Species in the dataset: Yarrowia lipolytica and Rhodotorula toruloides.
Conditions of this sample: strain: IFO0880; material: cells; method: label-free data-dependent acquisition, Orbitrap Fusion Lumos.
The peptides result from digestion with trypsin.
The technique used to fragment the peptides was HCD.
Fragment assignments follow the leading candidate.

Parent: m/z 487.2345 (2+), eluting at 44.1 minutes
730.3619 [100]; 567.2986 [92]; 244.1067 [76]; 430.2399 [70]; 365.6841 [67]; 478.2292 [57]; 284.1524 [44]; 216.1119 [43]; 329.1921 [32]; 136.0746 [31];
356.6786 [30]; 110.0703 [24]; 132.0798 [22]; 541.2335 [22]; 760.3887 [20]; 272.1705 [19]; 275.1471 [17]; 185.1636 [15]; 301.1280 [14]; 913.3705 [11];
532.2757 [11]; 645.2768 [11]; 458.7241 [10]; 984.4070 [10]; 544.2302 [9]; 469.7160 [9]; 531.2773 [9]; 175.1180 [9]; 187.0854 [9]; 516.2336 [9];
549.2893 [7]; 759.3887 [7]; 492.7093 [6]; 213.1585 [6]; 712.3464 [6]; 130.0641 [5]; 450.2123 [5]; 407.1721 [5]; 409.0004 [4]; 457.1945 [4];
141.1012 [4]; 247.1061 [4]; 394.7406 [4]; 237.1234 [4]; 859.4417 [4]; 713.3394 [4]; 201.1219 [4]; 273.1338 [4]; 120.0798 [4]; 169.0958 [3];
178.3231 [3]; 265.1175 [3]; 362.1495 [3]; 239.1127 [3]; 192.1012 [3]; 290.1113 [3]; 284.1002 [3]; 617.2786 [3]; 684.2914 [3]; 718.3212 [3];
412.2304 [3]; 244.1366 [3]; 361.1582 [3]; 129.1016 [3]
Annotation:
  730.3619 y6
  567.2986 y5
  244.1067 b2
  430.2399 y4
  365.6841 y6++
  478.2292 precursor-H2O++
  284.1524 y5++
  216.1119 a2
  329.1921 y3
  136.0746 immonium Y
  356.6786 y6-H2O++
  110.0703 immonium H
  272.1705 y2
  275.1471 y5-H2O++
  301.1280 YH internal
  645.2768 b5
  458.7241 y7++
  544.2302 b4
  175.1180 y1
  516.2336 a4
  549.2893 y5-H2O
  712.3464 y6-H2O
  450.2123 y7-NH3++
  407.1721 b3
  713.3394 y6-NH3
  273.1338 YH-CO internal
  239.1127 HT internal
  617.2786 a5
  684.2914 b6-H2O
  412.2304 y4-H2O
Candidate peptides: {"GWYHTGPR": "99%"}
Modifications: none | Chemical formula: C45H60N14O11 | Precursor error: -2.2 ppm | Intensity explained: 78% | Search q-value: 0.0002 | Cleavage: one end was not made by the enzyme